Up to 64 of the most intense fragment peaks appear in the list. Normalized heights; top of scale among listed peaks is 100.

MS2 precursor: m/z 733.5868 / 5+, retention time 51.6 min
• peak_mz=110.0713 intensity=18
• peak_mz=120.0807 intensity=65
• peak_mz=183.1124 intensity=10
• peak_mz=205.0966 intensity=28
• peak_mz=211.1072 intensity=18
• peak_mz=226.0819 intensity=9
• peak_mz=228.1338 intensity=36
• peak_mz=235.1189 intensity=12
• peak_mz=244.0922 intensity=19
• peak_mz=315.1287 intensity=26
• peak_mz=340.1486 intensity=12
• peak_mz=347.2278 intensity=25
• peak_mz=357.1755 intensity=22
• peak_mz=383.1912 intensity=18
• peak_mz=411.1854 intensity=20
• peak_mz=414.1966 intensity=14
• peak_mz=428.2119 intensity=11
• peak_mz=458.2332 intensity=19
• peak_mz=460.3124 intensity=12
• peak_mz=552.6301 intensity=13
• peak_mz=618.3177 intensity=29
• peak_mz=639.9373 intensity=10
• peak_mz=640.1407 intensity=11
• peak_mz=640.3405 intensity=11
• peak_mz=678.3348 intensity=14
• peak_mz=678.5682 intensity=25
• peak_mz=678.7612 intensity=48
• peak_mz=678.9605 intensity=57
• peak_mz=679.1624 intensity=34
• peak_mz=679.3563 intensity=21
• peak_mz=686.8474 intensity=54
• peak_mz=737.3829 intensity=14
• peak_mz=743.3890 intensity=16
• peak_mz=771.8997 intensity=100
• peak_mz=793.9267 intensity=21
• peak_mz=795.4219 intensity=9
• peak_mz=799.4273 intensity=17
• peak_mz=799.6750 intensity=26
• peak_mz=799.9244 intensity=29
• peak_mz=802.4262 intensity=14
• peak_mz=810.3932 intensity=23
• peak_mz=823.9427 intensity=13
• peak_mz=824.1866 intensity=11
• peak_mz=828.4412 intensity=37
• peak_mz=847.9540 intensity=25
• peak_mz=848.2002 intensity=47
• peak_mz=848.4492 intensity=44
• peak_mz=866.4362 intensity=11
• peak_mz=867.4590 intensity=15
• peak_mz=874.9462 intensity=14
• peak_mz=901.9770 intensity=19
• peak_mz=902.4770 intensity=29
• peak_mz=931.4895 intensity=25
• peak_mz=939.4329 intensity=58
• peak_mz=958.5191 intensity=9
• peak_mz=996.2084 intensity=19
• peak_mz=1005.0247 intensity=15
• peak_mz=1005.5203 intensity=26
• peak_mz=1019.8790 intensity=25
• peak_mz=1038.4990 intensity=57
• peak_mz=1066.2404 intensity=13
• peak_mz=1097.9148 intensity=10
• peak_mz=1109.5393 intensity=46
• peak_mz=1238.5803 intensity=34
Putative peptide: FGAPPHAGGGIGLERVTMLFLGLHNVRQTSMFPR (90%)
Mods: none | Monoisotopic mass: 3662.9079 Da | Error: -2.8 ppm | Bonds covered: 12 of 33 | Species: Homo sapiens | Neutral mass: 3662.898 Da
Assigned peaks:
| m/z | ion |
|---|---|
| 618.3177 | y10^2+ |
| 686.8474 | y11^2+ |
| 458.2332 | y11^3+ |
| 743.3890 | y12^2+ |
| 771.8997 | y13^2+ |
| 828.4412 | y14^2+ |
| 552.6301 | y14^3+ |
| 901.9770 | y15^2+ |
| 958.5191 | y16^2+ |
| 1019.8790 | y28^3+ |
| 1097.9148 | y30^3+ |
| 205.0966 | b2 |
| 678.3348 | b7 |
| 874.9462 | b18^2+ |
| 931.4895 | b19^2+ |
| 1005.0247 | b20^2+ |
| 848.4492 | b25^3+ |
| 228.1338 | int(GGI) |
| 110.0713 | imm H |
| 120.0807 | imm F |
| 902.4770 | y15^2+ isotope |
| 1005.5203 | b20^2+ isotope |

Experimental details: Material from Homo sapiens was analysed. The peptides result from digestion with trypsin. MS2 fragmentation method: HCD.